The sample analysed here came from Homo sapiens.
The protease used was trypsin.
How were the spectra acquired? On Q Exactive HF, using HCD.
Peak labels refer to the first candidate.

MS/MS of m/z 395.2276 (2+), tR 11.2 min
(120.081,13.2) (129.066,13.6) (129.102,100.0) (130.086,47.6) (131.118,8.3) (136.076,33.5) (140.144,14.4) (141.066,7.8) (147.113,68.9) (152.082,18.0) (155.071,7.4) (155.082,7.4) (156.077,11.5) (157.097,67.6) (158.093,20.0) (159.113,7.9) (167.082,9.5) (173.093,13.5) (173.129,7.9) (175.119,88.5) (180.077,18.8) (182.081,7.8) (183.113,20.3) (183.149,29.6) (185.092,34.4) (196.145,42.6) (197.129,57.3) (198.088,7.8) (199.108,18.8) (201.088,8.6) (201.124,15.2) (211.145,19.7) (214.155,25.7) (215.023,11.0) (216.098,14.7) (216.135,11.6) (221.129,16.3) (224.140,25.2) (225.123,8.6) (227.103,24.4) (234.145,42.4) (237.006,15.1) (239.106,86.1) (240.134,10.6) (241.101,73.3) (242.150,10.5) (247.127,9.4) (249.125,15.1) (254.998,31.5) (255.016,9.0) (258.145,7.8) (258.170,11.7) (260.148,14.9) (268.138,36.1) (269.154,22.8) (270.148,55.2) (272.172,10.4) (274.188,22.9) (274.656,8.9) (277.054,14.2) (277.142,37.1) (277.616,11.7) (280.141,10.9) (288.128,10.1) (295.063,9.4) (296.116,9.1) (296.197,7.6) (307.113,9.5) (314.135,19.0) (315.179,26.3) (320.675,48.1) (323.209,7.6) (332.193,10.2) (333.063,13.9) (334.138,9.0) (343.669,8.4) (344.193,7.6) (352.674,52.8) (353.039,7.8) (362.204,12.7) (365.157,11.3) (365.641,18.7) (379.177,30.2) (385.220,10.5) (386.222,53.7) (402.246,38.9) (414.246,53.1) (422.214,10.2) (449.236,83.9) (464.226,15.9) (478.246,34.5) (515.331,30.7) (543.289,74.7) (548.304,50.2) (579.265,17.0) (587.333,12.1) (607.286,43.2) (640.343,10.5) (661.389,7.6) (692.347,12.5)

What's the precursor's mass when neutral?
From (m/z − 1.00728) × 2 we get 788.441 Da.

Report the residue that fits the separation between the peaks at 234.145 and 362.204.
The interval measures 128.059 and matches glutamine (Q), residue mass 128.059.

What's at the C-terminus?
Lysine (K).

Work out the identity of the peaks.
  129.102 y1-H2O
  449.236 y4
  147.113 y1
  386.222 precursor-H2O++
  548.304 y5
  130.086 y1-NH3
  234.145 y2
  214.155 a2
  224.140 b2-H2O
  362.204 y3
  216.135 y2-H2O
  242.150 b2
  274.656 y5++
  225.123 y4++
  344.193 y3-H2O
  661.389 y6
  323.209 b3-H2O

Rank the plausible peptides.
QLVSQSK (0.99)
Looks chimeric with: SPEVGM(ox)R (2+, m/z 396.19): y1 175.119, b2 185.092, b3 314.135, y3 379.177, y4 478.246, y5 607.286